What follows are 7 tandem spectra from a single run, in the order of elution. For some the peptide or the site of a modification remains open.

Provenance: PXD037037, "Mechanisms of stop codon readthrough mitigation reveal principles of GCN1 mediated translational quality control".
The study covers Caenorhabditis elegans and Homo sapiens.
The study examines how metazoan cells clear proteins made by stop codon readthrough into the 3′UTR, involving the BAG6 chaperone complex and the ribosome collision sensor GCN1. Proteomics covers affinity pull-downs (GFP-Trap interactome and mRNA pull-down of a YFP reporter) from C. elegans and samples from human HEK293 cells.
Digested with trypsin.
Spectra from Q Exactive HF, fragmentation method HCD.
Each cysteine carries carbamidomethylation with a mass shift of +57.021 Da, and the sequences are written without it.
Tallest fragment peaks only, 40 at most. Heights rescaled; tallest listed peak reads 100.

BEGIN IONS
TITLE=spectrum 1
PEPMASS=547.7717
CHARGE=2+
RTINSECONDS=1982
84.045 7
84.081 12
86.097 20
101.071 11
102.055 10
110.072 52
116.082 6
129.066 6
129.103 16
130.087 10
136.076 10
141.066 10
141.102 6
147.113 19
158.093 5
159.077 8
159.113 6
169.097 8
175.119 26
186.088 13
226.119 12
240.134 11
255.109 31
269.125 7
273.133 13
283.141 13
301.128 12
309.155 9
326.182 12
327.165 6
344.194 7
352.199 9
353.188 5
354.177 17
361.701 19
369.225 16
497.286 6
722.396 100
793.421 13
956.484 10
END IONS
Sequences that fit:
- HYVVEQYR as its M+1 isotope - toss-up, 45%
- HYTPGDYLK as its M+1 isotope - long shot, 15%
- another sequence or form - toss-up, 40%
Matched peaks (best match): 84.045 = E-H2O immonium, 101.071 = Q immonium, 102.055 = E immonium, 110.072 = H immonium, 136.076 = Y immonium, 158.093 = y1-NH3, 175.119 = y1, 273.133 = a2, 301.128 = b2, 793.421 = y6, 956.484 = y7

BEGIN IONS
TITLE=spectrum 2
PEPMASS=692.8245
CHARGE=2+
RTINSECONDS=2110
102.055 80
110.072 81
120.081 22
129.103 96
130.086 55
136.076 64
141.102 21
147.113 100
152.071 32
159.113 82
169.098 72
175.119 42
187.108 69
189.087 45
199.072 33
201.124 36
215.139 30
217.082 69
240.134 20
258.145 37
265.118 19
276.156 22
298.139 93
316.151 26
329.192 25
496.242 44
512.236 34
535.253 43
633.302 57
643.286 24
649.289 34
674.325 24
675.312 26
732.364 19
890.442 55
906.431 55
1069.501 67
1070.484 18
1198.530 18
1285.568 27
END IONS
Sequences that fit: no peptide assigned

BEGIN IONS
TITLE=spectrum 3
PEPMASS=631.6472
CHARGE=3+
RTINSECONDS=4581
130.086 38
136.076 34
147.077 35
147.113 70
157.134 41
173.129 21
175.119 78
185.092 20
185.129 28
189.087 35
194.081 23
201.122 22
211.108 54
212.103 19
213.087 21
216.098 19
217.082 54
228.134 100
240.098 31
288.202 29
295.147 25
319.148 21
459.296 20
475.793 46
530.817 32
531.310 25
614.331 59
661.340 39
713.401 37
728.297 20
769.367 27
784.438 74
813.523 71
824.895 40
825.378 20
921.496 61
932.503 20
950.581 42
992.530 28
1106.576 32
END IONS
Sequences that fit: no peptide assigned

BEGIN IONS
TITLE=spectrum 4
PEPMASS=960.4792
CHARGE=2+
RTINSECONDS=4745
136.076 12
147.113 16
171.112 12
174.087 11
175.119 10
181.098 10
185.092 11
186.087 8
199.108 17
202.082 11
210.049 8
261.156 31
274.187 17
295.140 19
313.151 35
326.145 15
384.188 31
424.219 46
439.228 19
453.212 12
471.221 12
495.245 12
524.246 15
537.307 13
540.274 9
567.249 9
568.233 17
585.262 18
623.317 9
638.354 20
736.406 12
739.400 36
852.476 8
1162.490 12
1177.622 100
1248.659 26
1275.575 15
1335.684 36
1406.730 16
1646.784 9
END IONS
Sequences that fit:
- VTTTQILNSSSEYSSSSK as its M+1 isotope - toss-up, 60%
- another sequence or form - toss-up, 40%
Matched peaks: 136.076 = Y immonium, 147.113 = y1, 495.245 = y5, 1162.490 = y11, 1275.575 = y12

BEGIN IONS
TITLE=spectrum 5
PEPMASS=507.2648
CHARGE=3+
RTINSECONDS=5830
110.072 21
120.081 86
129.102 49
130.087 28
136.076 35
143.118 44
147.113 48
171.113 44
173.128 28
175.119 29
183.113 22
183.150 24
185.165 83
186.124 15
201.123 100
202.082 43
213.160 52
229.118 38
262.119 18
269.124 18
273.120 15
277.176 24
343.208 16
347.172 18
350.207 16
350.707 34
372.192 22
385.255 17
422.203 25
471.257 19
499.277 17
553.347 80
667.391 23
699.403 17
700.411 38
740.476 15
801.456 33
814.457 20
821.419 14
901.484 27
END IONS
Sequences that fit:
- VASNVEVGTQLGW[Dioxidation]K - toss-up, 40%
- another sequence or form - toss-up, 60%
Matched peaks: 129.102 = y1-H2O, 130.087 = y1-NH3, 143.118 = a2, 147.113 = y1, 171.113 = b2, 347.172 = y2-H2O, 372.192 = b4, 422.203 = y3, 471.257 = b5, 821.419 = y7

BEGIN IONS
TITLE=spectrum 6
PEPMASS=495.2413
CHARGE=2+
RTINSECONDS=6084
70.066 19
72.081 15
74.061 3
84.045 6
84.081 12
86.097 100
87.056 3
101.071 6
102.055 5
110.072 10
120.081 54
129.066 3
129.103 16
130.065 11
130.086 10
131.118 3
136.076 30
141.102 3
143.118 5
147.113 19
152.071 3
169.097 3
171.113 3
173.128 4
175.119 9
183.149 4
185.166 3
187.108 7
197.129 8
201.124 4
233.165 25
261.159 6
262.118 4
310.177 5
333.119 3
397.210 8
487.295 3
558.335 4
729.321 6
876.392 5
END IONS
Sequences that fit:
- LFNW[Dioxidation]SYK - very likely, 90%
Matched intensity: 68%
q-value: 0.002
Matched peaks: 84.081 = K-NH3 immonium, 86.097 = L/I immonium, 87.056 = N immonium, 120.081 = F immonium, 129.103 = y1-H2O, 130.086 = y1-NH3, 136.076 = Y immonium, 147.113 = y1, 233.165 = a2, 261.159 = b2, 262.118 = int(FN), 310.177 = y2, 333.119 = int(NW[Dioxidation]), 397.210 = y3, 729.321 = y5, 876.392 = y6

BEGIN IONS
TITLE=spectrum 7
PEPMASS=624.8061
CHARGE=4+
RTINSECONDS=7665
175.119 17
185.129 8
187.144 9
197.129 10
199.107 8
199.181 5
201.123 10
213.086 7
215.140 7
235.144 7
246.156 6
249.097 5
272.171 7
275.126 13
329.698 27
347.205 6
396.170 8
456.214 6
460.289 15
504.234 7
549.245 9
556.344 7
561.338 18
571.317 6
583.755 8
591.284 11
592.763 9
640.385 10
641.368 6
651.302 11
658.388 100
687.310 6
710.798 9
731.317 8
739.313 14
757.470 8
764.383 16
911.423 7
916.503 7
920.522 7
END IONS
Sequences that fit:
- HHQTFIM[Dioxidation]GESYGGVYVPTLTAR - likely, 80%
- another sequence or form - long shot, 20%
Matched peaks: 175.119 = y1, 187.144 = int(TL-CO), 197.129 = int(VP), 199.107 = int(PT), 215.140 = int(TL), 246.156 = y2, 275.126 = b2, 329.698 = y6^2, 347.205 = y3, 460.289 = y4, 504.234 = b4, 561.338 = y5, 640.385 = y6-H2O, 641.368 = y6-NH3, 651.302 = b5, 658.388 = y6, 710.798 = b12^2, 739.313 = b13^2, 764.383 = b6, 920.522 = y8